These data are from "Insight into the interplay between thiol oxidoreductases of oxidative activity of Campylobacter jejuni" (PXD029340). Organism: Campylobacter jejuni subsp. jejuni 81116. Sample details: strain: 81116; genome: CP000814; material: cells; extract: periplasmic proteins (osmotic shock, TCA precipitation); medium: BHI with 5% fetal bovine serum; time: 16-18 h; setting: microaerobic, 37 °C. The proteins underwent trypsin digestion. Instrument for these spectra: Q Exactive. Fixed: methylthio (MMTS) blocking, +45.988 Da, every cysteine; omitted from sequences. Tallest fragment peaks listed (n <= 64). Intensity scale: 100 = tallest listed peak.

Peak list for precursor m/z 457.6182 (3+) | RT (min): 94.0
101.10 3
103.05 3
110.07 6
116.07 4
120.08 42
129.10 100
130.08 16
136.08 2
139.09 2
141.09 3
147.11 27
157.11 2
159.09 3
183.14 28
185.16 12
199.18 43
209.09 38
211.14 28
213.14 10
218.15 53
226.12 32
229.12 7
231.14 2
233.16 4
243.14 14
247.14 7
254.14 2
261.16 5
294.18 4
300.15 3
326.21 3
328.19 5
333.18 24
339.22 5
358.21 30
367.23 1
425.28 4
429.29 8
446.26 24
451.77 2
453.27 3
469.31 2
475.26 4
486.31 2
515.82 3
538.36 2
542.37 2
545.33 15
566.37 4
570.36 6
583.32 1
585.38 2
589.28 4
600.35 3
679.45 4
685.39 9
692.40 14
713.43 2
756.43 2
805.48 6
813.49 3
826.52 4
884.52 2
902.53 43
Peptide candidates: {"LLNKPLFVIDAK": 0.99}
Modifications: none; Theoretical neutral mass: 1369.8333 Da; Share of listed intensity explained: 65%; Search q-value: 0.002; Protein's organism: Campylobacter jejuni; Observed mass: 1369.833 Da; Order not shown by the fragments: L1-N3
Fragment annotation: 129.10 is y1-H2O, 218.15 is y2, 199.18 is a2, 902.53 is y8, 120.08 is immonium F, 358.21 is PLF internal, 147.11 is y1, 446.26 is y4, 333.18 is y3, 545.33 is y5, 692.40 is y6, 243.14 is NK internal, 685.39 is PLFVID internal, 247.14 is FV internal, 805.48 is y7, 328.19 is VID internal, 261.16 is LF internal, 679.45 is b6, 566.37 is b5, 233.16 is LF-CO internal, 826.52 is b7, 475.26 is FVID internal, 515.82 is y9(2+), 451.77 is y8(2+), 486.31 is KPLF internal, 884.52 is y8-H2O, 469.31 is b4